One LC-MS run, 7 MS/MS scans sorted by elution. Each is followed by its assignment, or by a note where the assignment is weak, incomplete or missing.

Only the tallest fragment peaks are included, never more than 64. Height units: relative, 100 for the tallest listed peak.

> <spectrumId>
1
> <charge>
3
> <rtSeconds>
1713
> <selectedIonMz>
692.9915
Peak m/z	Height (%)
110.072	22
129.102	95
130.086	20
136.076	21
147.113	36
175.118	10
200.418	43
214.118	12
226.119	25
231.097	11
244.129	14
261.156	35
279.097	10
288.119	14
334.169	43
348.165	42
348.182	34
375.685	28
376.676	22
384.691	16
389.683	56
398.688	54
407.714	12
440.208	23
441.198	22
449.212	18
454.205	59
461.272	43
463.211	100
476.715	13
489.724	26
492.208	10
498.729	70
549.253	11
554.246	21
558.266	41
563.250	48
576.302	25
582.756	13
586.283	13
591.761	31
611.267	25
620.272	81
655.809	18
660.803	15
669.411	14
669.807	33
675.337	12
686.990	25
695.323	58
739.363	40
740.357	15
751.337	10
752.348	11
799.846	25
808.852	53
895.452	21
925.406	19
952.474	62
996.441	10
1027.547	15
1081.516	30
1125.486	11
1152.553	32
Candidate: (+57.02)-GTRGEHTEAEGGVYDISNK, 65% / GTRGE(+57.02)HTEAEGGVYDISNK, 5% / another sequence or form, 30%
Ion assignments for the first candidate:
  147.11 y1
  261.16 y2
  461.27 y4
  576.30 y5
  739.36 y6
  895.45 y8
  952.47 y9
  1081.52 y10
  1152.55 y11
  558.27 b5
  695.32 b6
  348.17 b6^2
  398.69 b7^2
  925.41 b8
  463.21 b8^2
  996.44 b9
  498.73 b9^2
  1125.49 b10
  563.25 b10^2
  591.76 b11^2
  620.27 b12^2
  669.81 b13^2
  751.34 b14^2
  808.85 b15^2
  129.10 y1-H2O
  130.09 y1-NH3
  244.13 y2-NH3
  389.68 b7-H2O^2
  454.21 b8-H2O^2
  489.72 b9-H2O^2
  554.25 b10-H2O^2
  582.76 b11-H2O^2
  611.27 b12-H2O^2
  660.80 b13-H2O^2
  799.85 b15-H2O^2
  686.99 precursor-H2O^3
  214.12 int GGV
  231.10 int TE
  279.10 int YD
  110.07 immonium H
  136.08 immonium Y

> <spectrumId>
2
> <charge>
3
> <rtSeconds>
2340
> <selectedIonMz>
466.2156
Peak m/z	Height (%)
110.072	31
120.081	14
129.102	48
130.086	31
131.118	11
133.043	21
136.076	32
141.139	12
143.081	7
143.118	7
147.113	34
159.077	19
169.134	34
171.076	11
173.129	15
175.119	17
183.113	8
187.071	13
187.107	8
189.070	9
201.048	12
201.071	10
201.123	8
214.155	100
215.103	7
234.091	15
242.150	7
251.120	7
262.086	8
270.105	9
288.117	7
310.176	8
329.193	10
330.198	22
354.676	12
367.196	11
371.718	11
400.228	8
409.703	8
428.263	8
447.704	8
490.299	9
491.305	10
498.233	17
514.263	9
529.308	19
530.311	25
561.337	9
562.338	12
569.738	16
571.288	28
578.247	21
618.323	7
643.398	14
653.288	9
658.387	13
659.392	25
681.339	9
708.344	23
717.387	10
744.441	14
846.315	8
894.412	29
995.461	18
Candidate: (+57.02)-ALC(+57.02)TGEHGFGYK, 70% / another sequence or form, 30%
Ion assignments:
  147.11 y1
  310.18 y2
  367.20 y3
  514.26 y4
  571.29 y5
  708.34 y6
  354.68 y6^2
  894.41 y8
  447.70 y8^2
  995.46 y9
  498.23 y9^2
  578.25 y10^2
  242.15 b2
  129.10 y1-H2O
  130.09 y1-NH3
  569.74 y10-NH3^2
  214.16 a2
  159.08 int TG
  187.07 int GE
  234.09 int C(+57.02)T-CO
  262.09 int C(+57.02)T
  288.12 int TGE
  110.07 immonium H
  120.08 immonium F
  133.04 immonium C(cam)
  136.08 immonium Y

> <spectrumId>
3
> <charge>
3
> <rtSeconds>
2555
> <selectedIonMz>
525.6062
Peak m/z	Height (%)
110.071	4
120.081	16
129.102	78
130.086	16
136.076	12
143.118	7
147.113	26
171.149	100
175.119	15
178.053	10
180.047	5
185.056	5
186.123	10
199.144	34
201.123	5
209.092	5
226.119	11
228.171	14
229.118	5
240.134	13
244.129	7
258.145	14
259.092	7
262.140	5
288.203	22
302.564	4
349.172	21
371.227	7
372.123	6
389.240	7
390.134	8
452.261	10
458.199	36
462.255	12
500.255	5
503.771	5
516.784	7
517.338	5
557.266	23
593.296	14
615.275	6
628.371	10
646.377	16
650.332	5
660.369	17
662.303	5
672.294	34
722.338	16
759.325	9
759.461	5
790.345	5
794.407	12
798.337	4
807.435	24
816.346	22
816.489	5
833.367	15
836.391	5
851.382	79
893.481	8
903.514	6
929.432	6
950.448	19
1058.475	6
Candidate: (+57.02)-REDVDSGLEKLEK, 45% / RE(+57.02)DVDSGLEKLEK, 15% / RED(+57.02)VDSGLEKLEK, 10% / another sequence or form, 30%
Ion assignments for the first candidate:
  147.11 y1
  389.24 y3
  517.34 y4
  646.38 y5
  759.46 y6
  816.49 y7
  903.51 y8
  452.26 y8^2
  458.20 b3
  557.27 b4
  672.29 b5
  759.33 b6
  816.35 b7
  929.43 b8
  1058.48 b9
  650.33 b11^2
  129.10 y1-H2O
  130.09 y1-NH3
  258.15 y2-H2O
  371.23 y3-H2O
  628.37 y5-H2O
  798.34 b7-H2O

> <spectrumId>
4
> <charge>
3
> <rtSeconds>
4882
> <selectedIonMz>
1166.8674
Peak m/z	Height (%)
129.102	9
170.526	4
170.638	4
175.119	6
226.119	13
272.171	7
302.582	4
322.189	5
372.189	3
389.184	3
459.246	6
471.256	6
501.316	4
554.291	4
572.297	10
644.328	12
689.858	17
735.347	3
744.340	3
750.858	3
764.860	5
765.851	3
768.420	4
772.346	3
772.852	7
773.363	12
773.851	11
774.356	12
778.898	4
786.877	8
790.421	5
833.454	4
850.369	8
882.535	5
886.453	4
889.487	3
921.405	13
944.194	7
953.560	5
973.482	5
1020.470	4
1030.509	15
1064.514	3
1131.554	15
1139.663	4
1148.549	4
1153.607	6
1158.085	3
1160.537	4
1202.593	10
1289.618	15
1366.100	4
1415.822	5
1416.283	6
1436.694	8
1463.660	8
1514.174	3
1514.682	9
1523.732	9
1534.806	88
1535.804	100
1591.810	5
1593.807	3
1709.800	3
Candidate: DKGAVTPVKDQGQC(+57.02)GSC(+57.02)WSFSATGSLEGQHFR with an M+1 precursor, 75% / DKGAVTPVKDQGQ(+0.98)C(+57.02)GSC(+57.02)WSFSATGSLEGQHFR, 5% / DKGAVTPVKDQ(+0.98)GQC(+57.02)GSC(+57.02)WSFSATGSLEGQHFR, 5%
Ion assignments for the first candidate:
  175.12 y1
  322.19 y2
  459.25 y3
  644.33 y5
  773.36 y6
  886.45 y7
  973.48 y8
  1030.51 y9
  1131.55 y10
  1202.59 y11
  1289.62 y12
  1436.69 y13
  1523.73 y14
  1709.80 y15
  1463.66 y26^2
  1514.17 y27^2
  372.19 b4
  471.26 b5
  572.30 b6
  768.42 b8
  226.12 b2-H2O
  554.29 b6-H2O
  1160.54 precursor-H2O^3
  1514.68 y27^2+i

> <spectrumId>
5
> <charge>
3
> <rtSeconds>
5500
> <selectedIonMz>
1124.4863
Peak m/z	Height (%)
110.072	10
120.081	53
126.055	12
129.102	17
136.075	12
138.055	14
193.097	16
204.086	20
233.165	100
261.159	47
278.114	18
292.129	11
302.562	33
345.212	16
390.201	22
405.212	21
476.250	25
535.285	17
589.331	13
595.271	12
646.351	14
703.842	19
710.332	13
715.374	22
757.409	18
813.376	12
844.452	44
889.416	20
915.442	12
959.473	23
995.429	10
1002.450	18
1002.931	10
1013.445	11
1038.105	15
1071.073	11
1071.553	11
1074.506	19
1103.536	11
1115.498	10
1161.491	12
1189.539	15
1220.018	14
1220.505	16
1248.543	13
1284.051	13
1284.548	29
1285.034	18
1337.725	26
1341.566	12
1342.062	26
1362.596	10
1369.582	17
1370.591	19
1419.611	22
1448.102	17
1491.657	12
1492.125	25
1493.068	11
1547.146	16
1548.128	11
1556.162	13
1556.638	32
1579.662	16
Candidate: FIESGGVDGAGVEEPVEEETEDDDSPRKDEL plus a sodium ion in place of a proton (+21.982 Da), site not determined, 40% / another sequence or form, 60%
Ion assignments:
  757.41 y6
  844.45 y7
  959.47 y8
  1074.51 y9
  1189.54 y10
  595.27 y10^2
  1419.61 y12
  1220.02 y21^2
  1284.05 y23^2
  1341.57 y24^2
  1448.10 y27^2
  1491.66 y28^2
  261.16 b2
  390.20 b3
  1369.58 b14
  1556.16 b29^2
  1547.15 b29-H2O^2
  233.17 a2
  120.08 immonium F
  1284.55 y23^2+i
  1342.06 y24^2+i
  1370.59 b14+i

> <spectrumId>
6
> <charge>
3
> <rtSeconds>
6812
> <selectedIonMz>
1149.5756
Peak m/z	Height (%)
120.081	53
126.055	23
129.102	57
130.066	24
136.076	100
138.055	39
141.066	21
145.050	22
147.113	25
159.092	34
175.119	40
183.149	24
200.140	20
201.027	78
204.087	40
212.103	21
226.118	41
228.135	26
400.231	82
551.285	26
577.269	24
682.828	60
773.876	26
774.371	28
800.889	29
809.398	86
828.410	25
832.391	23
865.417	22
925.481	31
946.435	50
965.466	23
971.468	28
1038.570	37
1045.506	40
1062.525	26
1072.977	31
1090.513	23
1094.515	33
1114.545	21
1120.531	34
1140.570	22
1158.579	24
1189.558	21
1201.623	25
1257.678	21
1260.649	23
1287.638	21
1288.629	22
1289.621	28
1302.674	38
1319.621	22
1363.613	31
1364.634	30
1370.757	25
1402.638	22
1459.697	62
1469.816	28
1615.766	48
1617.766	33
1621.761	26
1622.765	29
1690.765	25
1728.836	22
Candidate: ALENEISAHEPQLNAVIGVGDELVNSGHFGAEK with an M+2 precursor, 99%
Matched intensity: 40%
Bonds covered: 17 of 32
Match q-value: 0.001
Protein: Spectrin beta chain, non-erythrocytic 2 (GEV33_002989, A0A8J6LI77)
Ion assignments:
  147.11 y1
  551.29 y5
  832.39 y8
  946.44 y9
  1045.51 y10
  1158.58 y11
  1287.64 y12
  1402.64 y13
  1459.70 y14
  1615.77 y16
  1728.84 y17
  828.41 b8
  965.47 b9
  1094.52 b10
  1319.62 b12
  773.88 b14^2
  1617.77 b15
  809.40 b15^2
  129.10 y1-H2O
  130.07 y2-NH3^2
  1140.57 y11-H2O
  1621.76 y31-H2O^2
  800.89 b15-NH3^2
  120.08 immonium F
  774.37 b14^2+i

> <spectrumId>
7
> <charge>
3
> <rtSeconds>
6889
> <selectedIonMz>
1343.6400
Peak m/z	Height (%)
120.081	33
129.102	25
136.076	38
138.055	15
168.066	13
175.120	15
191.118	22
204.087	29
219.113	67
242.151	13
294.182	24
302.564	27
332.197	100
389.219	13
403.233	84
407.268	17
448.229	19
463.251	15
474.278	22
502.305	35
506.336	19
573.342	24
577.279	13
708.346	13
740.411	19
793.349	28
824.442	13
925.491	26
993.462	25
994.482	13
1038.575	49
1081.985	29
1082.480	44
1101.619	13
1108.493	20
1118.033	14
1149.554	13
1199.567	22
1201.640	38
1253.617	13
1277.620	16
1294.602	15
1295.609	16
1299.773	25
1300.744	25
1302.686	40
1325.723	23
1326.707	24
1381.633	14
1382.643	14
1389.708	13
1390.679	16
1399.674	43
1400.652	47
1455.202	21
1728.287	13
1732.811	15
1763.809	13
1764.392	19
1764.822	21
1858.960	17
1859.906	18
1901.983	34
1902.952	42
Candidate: AFLAVAANNDDQPFGVTSDDSVFKEHEAEC(+57.02)GSIVLFK with an M+1 precursor, 90%
Matched intensity: 39%
Bonds covered: 12 of 36
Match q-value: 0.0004
Protein: Protein disulfide-isomerase (GEV33_011482, A0A8J6HC11)
Ion assignments:
  294.18 y2
  407.27 y3
  506.34 y4
  1389.71 y12
  1199.57 y21^2
  1277.62 y23^2
  1399.67 y25^2
  1728.29 y31^2
  1763.81 y32^2
  219.11 b2
  332.20 b3
  403.23 b4
  502.31 b5
  573.34 b6
  129.10 y1-H2O
  1390.68 y25-H2O^2
  1455.20 y26-NH3^2
  740.41 b8-H2O
  191.12 a2
  242.15 int AVA
  120.08 immonium F

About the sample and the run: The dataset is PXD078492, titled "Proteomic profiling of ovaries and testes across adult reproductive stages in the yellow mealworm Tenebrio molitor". The origin of the sample is Tenebrio molitor. Experimental condition: material: ovary; time: 1 days post-eclosion. Proteins were subjected to digestion with trypsin. Precursors were fragmented using HCD; instrument: Q Exactive HF.